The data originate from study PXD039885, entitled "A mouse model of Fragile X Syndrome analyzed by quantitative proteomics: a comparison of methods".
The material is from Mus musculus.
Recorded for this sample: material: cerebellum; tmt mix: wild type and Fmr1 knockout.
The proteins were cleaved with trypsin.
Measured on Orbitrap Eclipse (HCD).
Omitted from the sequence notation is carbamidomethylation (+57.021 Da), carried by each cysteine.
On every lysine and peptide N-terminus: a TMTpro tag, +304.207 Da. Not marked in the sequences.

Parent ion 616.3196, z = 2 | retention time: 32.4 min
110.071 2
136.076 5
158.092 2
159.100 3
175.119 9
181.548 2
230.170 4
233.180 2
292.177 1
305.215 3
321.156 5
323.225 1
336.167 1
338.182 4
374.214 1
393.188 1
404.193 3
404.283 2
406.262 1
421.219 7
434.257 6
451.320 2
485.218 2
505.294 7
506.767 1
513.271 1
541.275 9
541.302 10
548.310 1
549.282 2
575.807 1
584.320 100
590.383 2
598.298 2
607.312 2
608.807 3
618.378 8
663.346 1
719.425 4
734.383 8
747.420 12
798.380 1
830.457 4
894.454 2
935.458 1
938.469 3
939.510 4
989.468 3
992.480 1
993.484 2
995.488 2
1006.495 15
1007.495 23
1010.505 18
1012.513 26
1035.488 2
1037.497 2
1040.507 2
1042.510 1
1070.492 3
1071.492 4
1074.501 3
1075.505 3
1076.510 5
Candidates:
* EALEM[Oxidation]YR | 0.99
Formula: C47[13C]7H87N11[15N]2O17S
Calculated mass: 1230.6239 Da
Precursor mass error: +0.6 ppm
Bond coverage: 6 of 6
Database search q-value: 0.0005
Species: Mus musculus
Order not fixed by the main ion series: none
Fragment ions: {"175.12": "y1", "338.18": "y2", "485.22": "y3", "798.38": "y6", "434.26": "b1", "505.29": "b2", "618.38": "b3", "747.42": "b4", "894.45": "b5", "158.09": "y1-NH3", "321.16": "y2-NH3", "421.22": "y3-CH4SO", "663.35": "y5-CH4SO", "734.38": "y6-CH4SO", "830.46": "b5-CH4SO", "406.26": "a1", "590.38": "a3", "719.43": "a4", "584.32": "p-CH4SO^2+", "607.31": "p-H2O^2+", "136.08": "Imm-Y", "305.22": "tag ion"}